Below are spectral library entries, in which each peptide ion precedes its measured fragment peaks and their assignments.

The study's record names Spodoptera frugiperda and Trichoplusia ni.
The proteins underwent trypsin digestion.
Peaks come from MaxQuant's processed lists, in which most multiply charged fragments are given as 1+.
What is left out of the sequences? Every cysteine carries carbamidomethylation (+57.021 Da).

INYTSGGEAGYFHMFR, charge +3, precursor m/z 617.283
120.081	6	immonium F
121.414	3	?
129.102	7	?
136.076	14	immonium Y
143.308	3	?
147.113	4	?
159.961	3	?
175.119	6	y1
183.116	3	?
183.149	6	?
189.087	6	?
211.144	30	?
228.134	20	b2
358.213	39	?
419.228	4	?
427.235	6	?
436.702	4	?
445.245	32	?
453.227	4	y3
479.217	4	y7^2
502.267	7	?
510.271	47	?
518.300	4	?
528.282	100	?
546.294	16	?
589.335	6	?
590.290	6	y4
599.317	48	?
691.407	4	?
730.823	5	?
737.353	7	y5
848.461	5	?
932.542	5	?
957.454	25	y7
1028.480	14	y8
1269.928	4	?
1271.552	10	y11
1358.594	18	y12
Confidence in the match: firm, 99%

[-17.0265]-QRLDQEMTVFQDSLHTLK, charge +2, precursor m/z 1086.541
239.114	3	HT internal
268.140	2	b2
352.198	2	LHT internal
361.244	5	y3
480.296	4	y4-H2O
496.252	14	b4
498.304	7	y4
698.415	4	y6
753.357	4	b6
884.392	3	b7
906.427	9	b15^2
939.436	2	?
985.441	4	b8
1013.487	3	b17^2
1013.975	3	?
1022.998	2	?
1056.517	2	a9
1077.542	6	p-H2O^2
1084.510	13	b9
1088.575	5	y9
1231.587	8	b10
1474.668	10	b12
1475.659	12	b12 iso1
1544.684	2	b13-NH3
1561.695	9	b13
1646.788	19	a14
1658.799	2	?
1674.782	31	b14
1677.838	2	?
1783.851	8	a15
1811.827	4	b15
1868.881	14	?
1884.902	4	a16
1894.874	22	b16-H2O
1912.888	15	b16
1980.974	4	?
2007.960	7	b17-H2O
2136.050	3	?
2155.061	20	?
2172.075	100	p
Confidence in the match: firm, 99%

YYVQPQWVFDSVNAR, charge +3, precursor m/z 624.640
120.081	28	immonium F
130.065	7	?
136.076	26	immonium Y
159.091	28	immonium W
187.143	6	?
213.088	6	?
226.119	16	QP internal
233.164	8	?
245.076	5	?
263.103	6	FD internal
299.139	17	a2
307.141	5	?
311.170	7	?
327.134	17	b2
360.201	6	y3
384.203	5	?
412.198	7	PQW internal
426.206	6	b3
459.271	7	y4
495.222	5	?
512.253	9	?
513.396	5	?
546.299	36	y5
554.261	20	b4
567.238	6	?
578.776	6	?
579.265	6	?
580.324	9	?
597.329	6	?
644.315	15	?
661.329	47	y6
734.855	6	?
754.296	5	?
768.917	5	?
780.372	6	?
791.374	5	y7-NH3
808.396	100	y7
875.990	7	?
965.460	8	b7
1093.532	9	y9
Confidence in the match: firm, 99%